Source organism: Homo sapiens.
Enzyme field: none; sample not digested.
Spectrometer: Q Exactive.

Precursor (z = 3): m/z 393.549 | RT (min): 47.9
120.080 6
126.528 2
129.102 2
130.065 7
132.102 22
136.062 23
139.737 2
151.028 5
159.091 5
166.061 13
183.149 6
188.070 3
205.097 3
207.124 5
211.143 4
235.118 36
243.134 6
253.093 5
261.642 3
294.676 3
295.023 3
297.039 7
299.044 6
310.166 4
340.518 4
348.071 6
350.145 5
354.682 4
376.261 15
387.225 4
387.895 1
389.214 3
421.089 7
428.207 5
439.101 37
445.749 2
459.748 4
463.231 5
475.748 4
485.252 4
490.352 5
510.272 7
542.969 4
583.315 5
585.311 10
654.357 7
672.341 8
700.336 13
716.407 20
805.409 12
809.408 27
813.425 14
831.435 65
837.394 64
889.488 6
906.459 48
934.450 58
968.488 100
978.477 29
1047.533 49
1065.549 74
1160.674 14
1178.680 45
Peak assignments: y1 = 132.102, imm W = 159.091, a2 = 183.149, b2 = 211.143, y2-H2O = 243.134, int PHD = 350.145, b7^2 = 459.748, b4 = 463.231, y7-H2O^2 = 475.748, y4-H2O = 585.311, y5 = 716.407, int PHDIRW = 805.409, y6-H2O = 813.425, y6 = 831.435, y7 = 968.488, b8 = 1047.533, y8 = 1065.549
Peptide call: LPHDIRWEL (high, 99%)
Modified residues: none
Elemental formula: C55H83N15O14
Monoisotopic mass: 1177.6244 Da
Bonds covered: 6 of 8
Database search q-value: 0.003
Protein match: Kelch domain-containing protein 3 (KLHDC3, Q9BQ90)
Taxon: Homo sapiens
Residues whose order the peaks leave open: I5-W7